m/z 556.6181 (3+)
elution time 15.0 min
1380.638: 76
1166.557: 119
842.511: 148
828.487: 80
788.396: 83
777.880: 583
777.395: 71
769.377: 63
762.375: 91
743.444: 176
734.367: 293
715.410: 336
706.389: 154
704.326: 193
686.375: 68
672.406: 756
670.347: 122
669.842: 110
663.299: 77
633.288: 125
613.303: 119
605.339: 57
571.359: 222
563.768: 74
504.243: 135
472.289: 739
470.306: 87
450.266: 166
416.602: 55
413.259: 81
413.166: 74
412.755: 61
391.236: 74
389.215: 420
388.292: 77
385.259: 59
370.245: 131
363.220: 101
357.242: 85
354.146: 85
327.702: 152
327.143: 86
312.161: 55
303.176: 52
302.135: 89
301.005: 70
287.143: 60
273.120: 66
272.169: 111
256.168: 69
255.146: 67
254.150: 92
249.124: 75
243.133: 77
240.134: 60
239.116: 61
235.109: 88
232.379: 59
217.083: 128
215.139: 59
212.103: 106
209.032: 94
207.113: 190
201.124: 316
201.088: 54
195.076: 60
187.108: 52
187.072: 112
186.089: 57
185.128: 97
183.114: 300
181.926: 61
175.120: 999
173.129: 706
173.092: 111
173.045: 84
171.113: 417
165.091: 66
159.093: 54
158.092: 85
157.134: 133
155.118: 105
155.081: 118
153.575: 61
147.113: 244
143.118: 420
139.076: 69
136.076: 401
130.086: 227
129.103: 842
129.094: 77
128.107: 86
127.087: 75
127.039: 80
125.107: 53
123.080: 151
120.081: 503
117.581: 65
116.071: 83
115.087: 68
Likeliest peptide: LSELVREHAEDVDR
Confidence: 0.99
Calculated mass: 1666.8275 Da; Precursor mass error: +3.0 ppm; Matched intensity: 30%; Bond coverage: 10 of 13; Protein match: Uncharacterized protein (NITMOv2_2413, A0A0K2GD02); Protein positions: 46-59
Annotation:
175.120 y1+
173.129 a2+
777.880 y13++
389.215 y3+
201.124 b2+
183.114 b2-H2O+
734.367 y12++
704.326 y6+
504.243 y4+
633.288 y5+
670.347 y11++ M+1
613.303 y10++
669.842 y11++
158.092 y1-NH3+
563.768 y9++
273.120 y2-NH3+
769.377 y13-NH3++
312.161 b3-H2O+

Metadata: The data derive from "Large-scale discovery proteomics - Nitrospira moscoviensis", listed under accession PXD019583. The sample was taken from Nitrospira moscoviensis. Recorded for this sample: strain: M-1; genome: NZ_CP011801.1; material: cells; medium: NOB mineral salts medium with nitrite; setting: membrane bioreactor, steady state; extract: membrane protein fraction (DDM solubilised). Proteolysis was carried out with trypsin. The peptides were measured on Q Exactive.